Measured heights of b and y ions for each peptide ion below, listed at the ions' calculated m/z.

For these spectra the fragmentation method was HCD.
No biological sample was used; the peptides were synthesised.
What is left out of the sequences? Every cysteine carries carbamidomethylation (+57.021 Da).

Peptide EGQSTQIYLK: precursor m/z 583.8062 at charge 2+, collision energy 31
147.113 52 y1
187.071 3 b2
260.197 39 y2
315.130 10 b3
383.229 1 y6++
402.162 1 b4
423.260 72 y3
536.344 35 y4
631.268 1 b6
664.403 35 y5
765.451 49 y6
852.483 100 y7
980.541 6 y8
1037.563 6 y9

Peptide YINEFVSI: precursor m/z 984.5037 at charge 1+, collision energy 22
465.271 8 y4
520.240 32 b4
667.309 69 b5
708.356 7 y6
766.377 100 b6
853.409 30 b7

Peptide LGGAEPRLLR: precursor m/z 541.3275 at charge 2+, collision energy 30
171.113 19 b2
175.119 48 y1
228.134 7 b3
288.203 3 y2
299.171 7 b4
327.724 100 y5++
401.287 7 y3
427.764 2 y7++
428.214 8 b5
456.275 9 y8++
484.785 13 y9++
654.441 10 y5
794.452 3 b8
907.536 30 b9

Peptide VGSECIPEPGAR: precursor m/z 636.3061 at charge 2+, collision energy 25
157.097 2 b2
175.119 1 y1
244.129 2 b3
246.156 1 y2
303.178 1 y3
313.666 1 y6++
373.172 4 b4
400.230 17 y4
450.224 1 y8++
514.745 1 y9++
529.273 2 y5
533.202 5 b5
558.261 1 y10++
586.772 1 y11++
626.326 100 y6
646.286 15 b6
739.410 10 y7
743.339 1 b7
872.382 4 b8
899.440 12 y8
1028.483 2 y9
1097.493 1 b11
1115.515 1 y10
1172.536 2 y11

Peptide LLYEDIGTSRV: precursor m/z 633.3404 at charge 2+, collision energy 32
118.086 3 y1
227.175 58 b2
361.219 8 y3
390.239 3 b3
462.267 14 y4
519.281 84 b4
519.289 84 y5
632.373 100 y6
634.308 3 b5

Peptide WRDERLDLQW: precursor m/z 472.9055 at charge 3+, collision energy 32
205.097 11 y1
343.188 1 b2
372.183 3 b5++
428.725 1 b6++
458.215 8 b3
486.238 100 b7++
542.780 15 b8++
587.257 1 b4
606.810 29 b9++
615.815 1 y9++
856.442 1 b6
1084.553 1 b8

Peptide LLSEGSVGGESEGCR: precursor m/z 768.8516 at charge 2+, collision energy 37
175.119 9 y1
227.175 24 b2
314.207 5 b3
335.150 1 y2
392.171 20 y3
521.214 4 y4
608.246 24 y5
737.288 6 y6
794.310 21 y7
851.331 100 y8
950.400 28 y9
1037.432 20 y10
1094.453 49 y11
1223.496 12 y12
1310.528 41 y13
1423.612 2 y14

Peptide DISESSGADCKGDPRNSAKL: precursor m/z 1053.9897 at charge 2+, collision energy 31
229.118 3 b2
260.197 2 y2
316.150 1 b3
331.234 1 y3
418.266 1 y4
445.193 1 b4
532.225 2 b5
532.309 1 y5
543.307 1 y10++
619.257 1 b6
623.322 1 y11++
676.278 1 b7
680.836 1 y12++
688.410 1 y6
716.354 1 y13++
744.865 2 y14++
747.316 1 b8
785.463 100 y7
788.381 3 y15++
831.897 5 y16++
862.342 2 b9
888.876 1 b17++
896.418 2 y17++
900.490 1 y8
924.395 1 b18++
939.934 6 y18++
957.511 3 y9
988.442 8 b19++
996.476 5 y19++
1022.373 1 b10
1085.606 1 y10
1150.468 1 b11
1207.490 2 b12
1245.637 4 y11
1322.516 22 b13
1360.664 1 y12
1488.722 1 y14

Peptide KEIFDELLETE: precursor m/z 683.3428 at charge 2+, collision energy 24
148.060 30 y1
249.108 100 y2
258.145 1 b2
371.229 8 b3
378.151 14 y3
438.229 3 b7++
491.235 6 y4
494.771 6 b8++
518.297 5 b4
559.292 10 b9++
604.319 2 y5
609.816 13 b10++
633.324 5 b5
733.361 1 y6
762.367 8 b6
848.388 2 y7
875.451 26 b7
988.535 36 b8
995.457 1 y8
1117.578 54 b9
1218.625 8 b10

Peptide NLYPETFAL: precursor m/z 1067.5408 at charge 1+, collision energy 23
228.134 2 b2
391.198 8 b3
451.255 2 y4
617.293 3 b5
677.350 100 y6
718.341 7 b6
840.414 18 y7
865.409 17 b7
936.446 14 b8

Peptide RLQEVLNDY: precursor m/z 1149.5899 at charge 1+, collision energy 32
270.192 4 b2
398.251 3 b3
527.294 15 b4
626.362 4 b5
739.446 6 b6
853.489 9 b7
968.516 100 b8

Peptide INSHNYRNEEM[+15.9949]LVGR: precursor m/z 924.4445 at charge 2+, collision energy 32
175.119 84 y1
232.140 36 y2
331.209 18 y3
566.268 27 b5
591.328 26 y5
629.284 65 b10++
702.802 88 b11++
759.344 53 b12++
849.413 100 y7
1128.518 59 b9
1257.561 77 b10